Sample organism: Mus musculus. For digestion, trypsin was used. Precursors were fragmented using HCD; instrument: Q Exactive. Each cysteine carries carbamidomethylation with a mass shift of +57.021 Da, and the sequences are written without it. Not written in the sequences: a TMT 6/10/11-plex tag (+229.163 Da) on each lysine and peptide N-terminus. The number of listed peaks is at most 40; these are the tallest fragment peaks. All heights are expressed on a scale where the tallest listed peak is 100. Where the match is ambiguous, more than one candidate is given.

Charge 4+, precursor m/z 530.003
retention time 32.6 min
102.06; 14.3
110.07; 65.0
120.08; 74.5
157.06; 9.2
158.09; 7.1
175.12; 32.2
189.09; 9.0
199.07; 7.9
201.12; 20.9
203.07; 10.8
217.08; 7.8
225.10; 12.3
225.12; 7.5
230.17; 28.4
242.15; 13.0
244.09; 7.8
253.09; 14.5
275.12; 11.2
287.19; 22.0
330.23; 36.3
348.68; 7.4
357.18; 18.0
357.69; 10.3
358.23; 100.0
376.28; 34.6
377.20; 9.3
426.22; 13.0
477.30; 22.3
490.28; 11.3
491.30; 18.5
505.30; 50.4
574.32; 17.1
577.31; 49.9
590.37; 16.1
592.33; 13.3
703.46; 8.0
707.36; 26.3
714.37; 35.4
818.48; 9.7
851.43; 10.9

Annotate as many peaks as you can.
102.06 = imm E; 110.07 = imm H; 120.08 = imm F; 158.09 = y1-NH3; 175.12 = y1; 189.09 = internal SE-CO; 199.07 = internal SE-H2O; 201.12 = internal SL; 203.07 = internal SD; 217.08 = internal SE; 225.10 = internal HS; 230.17 = tag ion; 253.09 = internal DH; 275.12 = internal HH; 287.19 = b1; 330.23 = a2; 348.68 = y6-H2O++; 357.69 = y6++; 358.23 = b2; 377.20 = y3; 426.22 = y7++; 477.30 = a3; 490.28 = y4; 505.30 = b3; 574.32 = b4-H2O; 577.31 = y5; 592.33 = b4; 707.36 = b5; 714.37 = y6; 851.43 = y7

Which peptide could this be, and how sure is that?
GAFSDSEDIDHHSLMAR
Posterior probability: 0.99
Other candidates: n/a

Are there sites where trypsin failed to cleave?
No.

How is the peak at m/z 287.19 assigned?
The identity of the m/z 287.19 peak is b1: the first residue (G), charge 1+.